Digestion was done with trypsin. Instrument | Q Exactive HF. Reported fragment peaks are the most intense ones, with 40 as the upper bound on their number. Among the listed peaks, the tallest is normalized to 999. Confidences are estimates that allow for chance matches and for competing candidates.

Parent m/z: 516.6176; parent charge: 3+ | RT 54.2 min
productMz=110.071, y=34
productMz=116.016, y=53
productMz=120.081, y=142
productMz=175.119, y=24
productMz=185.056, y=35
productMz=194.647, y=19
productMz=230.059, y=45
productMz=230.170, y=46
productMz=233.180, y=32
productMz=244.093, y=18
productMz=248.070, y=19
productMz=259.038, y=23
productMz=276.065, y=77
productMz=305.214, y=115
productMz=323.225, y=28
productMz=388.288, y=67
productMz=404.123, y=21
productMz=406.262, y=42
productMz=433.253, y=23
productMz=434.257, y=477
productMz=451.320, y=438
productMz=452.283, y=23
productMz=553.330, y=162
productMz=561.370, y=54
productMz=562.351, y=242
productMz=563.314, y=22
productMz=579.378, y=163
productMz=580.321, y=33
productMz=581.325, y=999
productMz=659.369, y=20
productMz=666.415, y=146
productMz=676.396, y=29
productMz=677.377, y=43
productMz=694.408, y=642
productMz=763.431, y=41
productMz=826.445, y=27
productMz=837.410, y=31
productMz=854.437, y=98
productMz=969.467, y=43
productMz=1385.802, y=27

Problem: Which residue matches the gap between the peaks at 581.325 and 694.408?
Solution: It works out to 113.083, which fits leucine or isoleucine (L/I) (residue mass 113.084).

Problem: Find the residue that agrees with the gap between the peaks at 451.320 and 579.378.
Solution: Observed difference: 128.058. Matching residue: glutamine (Q). Residue mass: 128.059.

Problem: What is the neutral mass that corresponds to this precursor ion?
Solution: 1546.831 Da = 3 × (m/z − 1.00728).

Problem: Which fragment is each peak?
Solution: y1 = 451.320, y2 = 579.378, b1 = 434.257, b2 = 581.325, b3 = 694.408, b4 = 854.437, b5 = 969.467, y2-H2O = 561.370, y2-NH3 = 562.351, y3-NH3 = 677.377, y4-NH3 = 837.410, b2-H2O = 563.314, b3-H2O = 676.396, a1 = 406.262, a2 = 553.330, a3 = 666.415, a4 = 826.445, internal DQ = 244.093, internal C[Carbamidomethyl]D-CO = 248.070, internal C[Carbamidomethyl]D = 276.065, internal C[Carbamidomethyl]DQ = 404.123, F immonium = 120.081, tag ion = 305.214

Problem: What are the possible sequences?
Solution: [TMTpro]-EFLC[Carbamidomethyl]DQK[TMTpro], 99%